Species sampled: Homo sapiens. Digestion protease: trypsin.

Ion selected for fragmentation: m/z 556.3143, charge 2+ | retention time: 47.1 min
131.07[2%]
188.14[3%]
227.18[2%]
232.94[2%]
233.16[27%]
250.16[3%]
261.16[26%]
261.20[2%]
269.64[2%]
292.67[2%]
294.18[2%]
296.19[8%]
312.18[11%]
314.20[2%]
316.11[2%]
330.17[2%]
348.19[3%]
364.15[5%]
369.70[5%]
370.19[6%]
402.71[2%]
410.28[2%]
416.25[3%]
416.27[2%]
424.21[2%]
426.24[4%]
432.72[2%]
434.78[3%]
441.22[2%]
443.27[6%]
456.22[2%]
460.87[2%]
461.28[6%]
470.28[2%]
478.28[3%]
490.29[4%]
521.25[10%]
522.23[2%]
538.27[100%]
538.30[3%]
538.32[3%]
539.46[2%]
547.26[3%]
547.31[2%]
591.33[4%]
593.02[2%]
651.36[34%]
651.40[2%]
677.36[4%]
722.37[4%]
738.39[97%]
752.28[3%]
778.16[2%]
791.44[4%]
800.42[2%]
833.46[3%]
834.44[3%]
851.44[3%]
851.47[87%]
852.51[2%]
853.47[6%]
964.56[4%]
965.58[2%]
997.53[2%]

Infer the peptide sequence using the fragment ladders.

The precursor has m/z 556.3143 and charge 2+, which gives a neutral mass of 1110.614 Da.

y series, reading in from the C-terminus, initial value water plus a proton (19.018):
y2 312.18: +293.16 = a gap that could be H + R
y3 441.22: +129.04 = E
y4 538.27: +97.05 = P
y5 651.36: +113.09 = L/I
y6 738.39: +87.03 = S
y7 851.47: +113.08 = L/I
y8 964.56: +113.09 = L/I
Taking the last y ion from MH+ leaves 147.06 = F

b series from the N-terminal end, starting value H+ (1.007):
b2 261.16: +260.15 = a gap that could be F + L/I
b4 461.28: +200.12 = a gap that could be L/I + S, or T + V

Combined: FLLSLPE[293.16 Da]. These steps give only the mass of each gap. Mass does not tell L from I, so L stands for either.

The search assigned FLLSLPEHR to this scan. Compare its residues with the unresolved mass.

293.16 Da is HR, whose residues add up to 293.160.
The peptide's calculated mass is 1110.619 Da.

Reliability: firm
Annotation: 227.18 -> internal LL, 233.16 -> a2, 261.16 -> b2, 269.64 -> y4 2+, 296.19 -> internal LLS-H2O, 312.18 -> y2, 314.20 -> internal LLS, 369.70 -> y6 2+, 426.24 -> y7 2+, 441.22 -> y3, 443.27 -> b4-H2O, 461.28 -> b4, 521.25 -> y4-NH3, 538.27 -> y4, 547.31 -> precursor-H2O 2+, 651.36 -> y5, 738.39 -> y6, 833.46 -> y7-H2O, 834.44 -> y7-NH3, 851.47 -> y7, 964.56 -> y8